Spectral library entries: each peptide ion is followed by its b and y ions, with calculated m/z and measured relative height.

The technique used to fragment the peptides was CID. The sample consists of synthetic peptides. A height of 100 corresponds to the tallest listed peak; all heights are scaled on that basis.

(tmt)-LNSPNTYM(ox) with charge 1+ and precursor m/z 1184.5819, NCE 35
[343.2543,2.0] b1
[457.2972,9.0] b2
[544.3292,23.0] b3
[641.3820,13.0] b4
[728.2920,4.0] y6
[755.4249,11.0] b5
[842.3349,4.0] y7
[856.4726,24.0] b6
[1019.5359,100.0] b7

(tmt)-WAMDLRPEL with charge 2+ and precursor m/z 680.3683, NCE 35
[358.1973,3.0] y3
[416.2495,4.0] b1
[487.2866,4.0] b2
[501.7733,12.0] b6^2+
[514.2984,6.0] y4
[614.8209,6.0] b8^2+
[618.3271,3.0] b3
[627.3824,96.0] y5
[733.3541,100.0] b4
[846.4381,2.0] b5
[873.4499,2.0] y7
[944.4870,5.0] y8
[1002.5392,1.0] b6

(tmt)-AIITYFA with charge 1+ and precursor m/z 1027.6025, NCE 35
[301.2073,7.0] b1
[414.2914,35.0] b2
[527.3754,51.0] b3
[614.3184,2.0] y5
[628.4232,65.0] b4
[727.4025,33.0] y6
[791.4865,88.0] b5
[938.5549,100.0] b6

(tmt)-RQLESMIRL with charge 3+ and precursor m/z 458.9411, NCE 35
[378.7319,60.0] b4^2+
[401.2871,40.0] y3
[487.7682,100.0] b6^2+
[532.3276,20.0] y4
[544.3102,100.0] b7^2+
[619.3596,80.0] y5
[748.4022,20.0] y6

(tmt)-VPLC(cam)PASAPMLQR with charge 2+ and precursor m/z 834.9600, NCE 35
[329.2386,43.0] b1
[485.7606,1.0] y9^2+
[539.3754,5.0] b3
[565.7759,4.0] y10^2+
[644.3549,10.0] y5
[670.8443,15.0] y12^2+
[699.4061,14.0] b4
[715.3920,4.0] y6
[796.4589,1.0] b5
[802.4240,11.0] y7
[867.4960,2.0] b6
[873.4611,2.0] y8
[954.5280,3.0] b7
[970.5139,40.0] y9
[1025.5651,7.0] b8
[1130.5446,9.0] y10
[1243.6285,2.0] y11
[1253.6583,1.0] b10
[1340.6814,100.0] y12
[1494.8010,2.0] b12

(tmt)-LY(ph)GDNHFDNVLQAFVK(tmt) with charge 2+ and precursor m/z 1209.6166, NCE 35
[376.2757,20.0] y1
[475.3441,13.0] y2
[586.2839,5.0] b2
[622.4125,21.0] y3
[636.2684,1.0] b8^2+
[643.3054,3.0] b3
[693.4497,24.0] y4
[705.4031,1.0] y10^2+
[742.8241,4.0] b10^2+
[758.3323,53.0] b4
[773.9326,2.0] y11^2+
[799.3661,2.0] b11^2+
[821.5082,19.0] y5
[830.9540,1.0] y12^2+
[863.3954,7.0] b12^2+
[872.3752,11.0] b5
[888.4675,1.0] y13^2+
[898.9139,7.0] b13^2+
[916.9783,4.0] y14^2+
[934.5923,27.0] y6
[972.4482,5.0] b14^2+
[1009.4342,14.0] b6
[1021.9824,3.0] b15^2+
[1033.6608,9.0] y7
[1038.4930,4.0] y15^2+
[1147.7036,100.0] y8
[1156.5026,21.0] b7
[1262.7306,14.0] y9
[1271.5295,64.0] b8
[1385.5725,6.0] b9
[1409.7991,16.0] y10
[1484.6409,13.0] b10
[1546.8579,11.0] y11
[1597.7250,13.0] b11
[1660.9009,34.0] y12
[1725.7836,12.0] b12
[1775.9279,1.0] y13
[1796.8207,8.0] b13
[1832.9492,3.0] y14
[1943.8890,7.0] b14

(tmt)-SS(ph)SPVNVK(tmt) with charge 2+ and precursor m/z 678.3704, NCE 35
[317.2022,10.0] b1
[344.7314,2.0] y4^2+
[376.2757,49.0] y1
[393.2578,3.0] y5^2+
[475.3441,13.0] y2
[484.2006,16.0] b2
[520.2729,4.0] y7^2+
[571.2326,11.0] b3
[589.3871,21.0] y3
[668.2854,12.0] b4
[688.4555,7.0] y4
[767.3538,9.0] b5
[785.5082,75.0] y5
[872.5403,100.0] y6
[881.3967,8.0] b6
[980.4651,18.0] b7
[1039.5387,3.0] y7

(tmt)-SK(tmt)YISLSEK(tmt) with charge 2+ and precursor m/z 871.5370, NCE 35
[317.2022,3.0] b1
[376.2757,42.0] y1
[475.8074,2.0] b4^2+
[505.3183,13.0] y2
[519.3234,3.0] b5^2+
[575.8654,6.0] b6^2+
[592.3503,30.0] y3
[619.3815,6.0] b7^2+
[674.4601,23.0] b2
[683.9028,8.0] b8^2+
[705.4344,19.0] y4
[713.4395,25.0] y8^2+
[792.4664,100.0] y5
[837.5234,42.0] b3
[905.5505,27.0] y6
[950.6075,42.0] b4
[1037.6395,22.0] b5
[1068.6139,34.0] y7
[1150.7236,20.0] b6
[1237.7556,16.0] b7
[1366.7982,34.0] b8
[1425.8717,8.0] y8

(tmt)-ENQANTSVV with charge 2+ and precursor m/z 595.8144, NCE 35
[359.2128,100.0] b1
[519.2773,100.0] y5
[672.3514,50.0] b4
[786.3943,100.0] b5
[887.4420,50.0] b6
[974.4741,100.0] b7

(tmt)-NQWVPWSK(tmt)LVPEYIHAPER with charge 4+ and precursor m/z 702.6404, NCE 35
[305.1588,7.0] y5^2+
[344.2131,4.0] b1
[361.7008,3.0] y6^2+
[371.1892,2.0] y9^3+
[401.2143,10.0] y3
[441.9067,2.0] y11^3+
[443.2325,6.0] y7^2+
[472.2514,40.0] y4
[507.7538,1.0] y8^2+
[556.2802,34.0] y9^2+
[560.9927,2.0] y12^3+
[590.0034,7.0] y13^3+
[605.8144,4.0] y10^2+
[609.3104,32.0] y5
[658.3510,43.0] b3
[662.3564,4.0] y11^2+
[684.3807,24.0] y15^3+
[717.4035,3.0] y16^3+
[722.3944,8.0] y6
[742.9244,17.0] b8^2+
[757.4194,60.0] b4
[779.4367,20.0] b15^3+
[799.4664,42.0] b9^2+
[803.1157,17.0] b16^3+
[822.1161,7.0] y18^3+
[835.4667,4.0] b17^3+
[840.9854,5.0] y12^2+
[849.0006,100.0] b10^2+
[854.4722,3.0] b5
[878.4809,16.0] b18^3+
[884.5014,23.0] y13^2+
[885.4577,12.0] y7
[897.5270,2.0] b11^2+
[962.0483,15.0] b12^2+
[977.5410,6.0] y14^2+
[1014.5003,2.0] y8
[1026.0674,65.0] y15^2+
[1040.5515,1.0] b6
[1043.5800,16.0] b13^2+
[1075.6017,2.0] y16^2+
[1100.1219,24.0] b14^2+
[1111.5531,69.0] y9
[1210.6215,1.0] y10

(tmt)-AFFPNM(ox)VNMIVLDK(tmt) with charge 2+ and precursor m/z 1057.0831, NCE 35
[301.2073,7.0] b1
[376.2757,69.0] y1
[448.2757,46.0] b2
[491.3027,18.0] y2
[595.3442,100.0] b3
[604.3867,32.0] y3
[692.3969,2.0] b4
[703.4551,37.0] y4
[759.9147,10.0] y11^2+
[806.4398,13.0] b5
[816.5392,18.0] y5
[833.4489,5.0] y12^2+
[906.9831,3.0] y13^2+
[947.5797,19.0] y6
[953.4752,11.0] b6
[1061.6227,13.0] y7
[1160.6910,15.0] y8
[1166.5865,4.0] b8
[1297.6271,7.0] b9
[1307.7264,3.0] y9
[1410.7112,15.0] b10
[1421.7694,3.0] y10
[1509.7795,14.0] b11
[1518.8221,65.0] y11
[1622.8636,8.0] b12
[1665.8905,14.0] y12
[1737.8905,36.0] b13
[1812.9590,7.0] y13

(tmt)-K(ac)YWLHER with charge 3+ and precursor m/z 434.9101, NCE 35
[175.1190,30.0] y1
[200.6415,1.0] b1^2+
[221.1139,37.0] y3^2+
[277.6559,14.0] y4^2+
[304.1616,28.0] y2
[370.6956,6.0] y5^2+
[375.2128,74.0] b3^2+
[400.2757,27.0] b1
[441.2205,100.0] y3
[452.2272,1.0] y6^2+
[500.2843,21.0] b5^2+
[554.3045,66.0] y4
[563.3391,70.0] b2
[564.8056,45.0] b6^2+
[740.3839,6.0] y5
[749.4184,53.0] b3
[862.5024,22.0] b4
[903.4471,2.0] y6

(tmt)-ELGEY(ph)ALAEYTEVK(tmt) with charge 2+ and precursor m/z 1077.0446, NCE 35
[359.2128,22.0] b1
[376.2757,50.0] y1
[472.2969,24.0] b2
[475.3441,25.0] y2
[529.3184,8.0] b3
[591.3344,3.0] y8^2+
[604.3867,12.0] y3
[626.8530,1.0] y9^2+
[658.3609,17.0] b4
[705.4344,20.0] y4
[748.3678,9.0] y10^2+
[841.3998,7.0] y12^2+
[868.4977,33.0] y5
[897.9418,9.0] y13^2+
[901.3906,25.0] b5
[972.4277,26.0] b6
[997.5403,43.0] y6
[1068.5775,100.0] y7
[1085.5117,20.0] b7
[1156.5488,33.0] b8
[1181.6615,18.0] y8
[1252.6986,8.0] y9
[1285.5914,30.0] b9
[1448.6548,13.0] b10
[1495.7283,7.0] y10
[1549.7025,6.0] b11
[1624.7709,4.0] y11
[1678.7451,5.0] b12
[1681.7924,17.0] y12
[1777.8135,22.0] b13
[1794.8765,12.0] y13